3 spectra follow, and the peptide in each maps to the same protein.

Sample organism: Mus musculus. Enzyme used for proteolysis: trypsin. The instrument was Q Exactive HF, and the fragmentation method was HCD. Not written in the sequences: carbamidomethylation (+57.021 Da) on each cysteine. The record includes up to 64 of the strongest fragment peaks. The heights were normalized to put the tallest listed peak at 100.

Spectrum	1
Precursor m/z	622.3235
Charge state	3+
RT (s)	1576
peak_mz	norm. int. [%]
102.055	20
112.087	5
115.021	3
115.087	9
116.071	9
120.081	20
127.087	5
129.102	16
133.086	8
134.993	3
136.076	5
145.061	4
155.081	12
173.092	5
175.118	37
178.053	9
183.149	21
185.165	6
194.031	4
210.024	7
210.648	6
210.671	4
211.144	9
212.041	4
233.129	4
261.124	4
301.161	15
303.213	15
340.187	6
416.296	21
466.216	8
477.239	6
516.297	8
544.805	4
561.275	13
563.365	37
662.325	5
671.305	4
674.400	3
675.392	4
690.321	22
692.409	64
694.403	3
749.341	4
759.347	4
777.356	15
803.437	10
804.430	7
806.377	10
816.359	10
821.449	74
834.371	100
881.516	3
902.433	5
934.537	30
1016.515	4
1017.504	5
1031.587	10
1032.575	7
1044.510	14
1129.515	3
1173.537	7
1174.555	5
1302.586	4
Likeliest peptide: GSRPYESGPLEEFLKR (confidence 99%)
Peak labels: 102.055 is imm. E, 112.087 is imm. R-NH3, 120.081 is imm. F, 127.087 is internal GP-CO, 136.076 is imm. Y, 145.061 is b2, 155.081 is internal GP, 175.118 is y1, 183.149 is internal PL-CO, 211.144 is internal PL, 233.129 is internal PY-CO, 261.124 is internal PY, 301.161 is b3, 303.213 is y2, 340.187 is internal PLE, 416.296 is y3, 466.216 is b9²⁺, 516.297 is y8²⁺, 544.805 is y9²⁺, 561.275 is b5, 563.365 is y4, 662.325 is a6, 674.400 is y5-H2O, 690.321 is b6, 692.409 is y5, 759.347 is b7-H2O, 777.356 is b7, 803.437 is y6-H2O, 804.430 is y6-NH3, 806.377 is a8, 816.359 is b8-H2O, 821.449 is y6, 834.371 is b8, 934.537 is y7, 1016.515 is a10, 1031.587 is y8, 1044.510 is b10, 1173.537 is b11, 1302.586 is b12

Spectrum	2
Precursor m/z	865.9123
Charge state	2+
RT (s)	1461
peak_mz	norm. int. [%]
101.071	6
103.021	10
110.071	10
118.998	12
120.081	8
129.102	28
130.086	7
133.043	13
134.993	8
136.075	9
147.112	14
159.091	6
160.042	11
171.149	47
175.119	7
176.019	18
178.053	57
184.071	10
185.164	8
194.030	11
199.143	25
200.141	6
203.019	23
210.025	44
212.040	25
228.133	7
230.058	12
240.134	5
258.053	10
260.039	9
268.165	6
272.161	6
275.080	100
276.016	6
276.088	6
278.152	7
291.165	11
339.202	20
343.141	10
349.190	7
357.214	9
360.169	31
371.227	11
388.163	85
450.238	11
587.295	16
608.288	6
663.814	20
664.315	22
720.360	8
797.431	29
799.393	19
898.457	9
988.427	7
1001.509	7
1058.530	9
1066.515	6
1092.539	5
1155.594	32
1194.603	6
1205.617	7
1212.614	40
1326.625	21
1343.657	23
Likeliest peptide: CNIMGPGGFPIHTAMK (confidence 99%)
Peak labels: 110.071 is imm. H, 120.081 is imm. F, 129.102 is y1-H2O, 130.086 is y1-NH3, 133.043 is a1, 147.112 is y1, 200.141 is internal NI-CO, 228.133 is internal NI, 258.053 is b2-NH3, 275.080 is b2, 278.152 is y2, 343.141 is internal MGPG, 349.190 is y3, 360.169 is a3, 388.163 is b3, 450.238 is y4, 587.295 is y5, 663.814 is y13-NH3²⁺, 664.315 is y13-NH3²⁺ iso1, 720.360 is y14-NH3²⁺, 797.431 is y7, 1155.594 is y11, 1194.603 is y12-H2O, 1212.614 is y12, 1326.625 is y13-NH3, 1343.657 is y13

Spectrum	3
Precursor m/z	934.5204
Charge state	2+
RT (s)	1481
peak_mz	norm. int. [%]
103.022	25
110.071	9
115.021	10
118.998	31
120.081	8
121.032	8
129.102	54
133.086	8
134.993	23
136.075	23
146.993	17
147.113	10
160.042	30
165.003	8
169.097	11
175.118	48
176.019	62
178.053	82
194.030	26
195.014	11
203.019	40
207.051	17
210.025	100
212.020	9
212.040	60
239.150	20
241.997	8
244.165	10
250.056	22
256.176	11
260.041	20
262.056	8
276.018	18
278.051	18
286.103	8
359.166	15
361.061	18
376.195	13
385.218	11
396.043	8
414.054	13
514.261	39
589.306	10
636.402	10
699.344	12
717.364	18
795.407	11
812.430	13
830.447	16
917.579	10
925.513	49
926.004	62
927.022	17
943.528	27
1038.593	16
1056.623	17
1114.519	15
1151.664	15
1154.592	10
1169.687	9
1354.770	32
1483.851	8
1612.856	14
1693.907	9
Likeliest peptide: VREEGQLILLQNVSNR (confidence 99%)
Peak labels: 175.118 is y1, 239.150 is b2-NH3, 256.176 is b2, 359.166 is y3-NH3, 376.195 is y3, 385.218 is b3, 514.261 is b4, 589.306 is y5, 699.344 is b6, 717.364 is y6, 795.407 is b7-NH3, 812.430 is b7, 830.447 is y7, 925.513 is b8, 926.004 is precursor-NH3²⁺, 943.528 is y8, 1038.593 is b9, 1056.623 is y9, 1151.664 is b10, 1169.687 is y10, 1354.770 is y12, 1483.851 is y13, 1612.856 is y14, 1693.907 is b15

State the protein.
85/88 kDa calcium-independent phospholipase A2 (Pla2g6, P97819).

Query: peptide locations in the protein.
VREEGQLILLQNVSNR (38-53), CNIMGPGGFPIHTAMK (246-261), GSRPYESGPLEEFLKR (552-567).

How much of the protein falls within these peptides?
That is 48 of 807 residues, so 6%.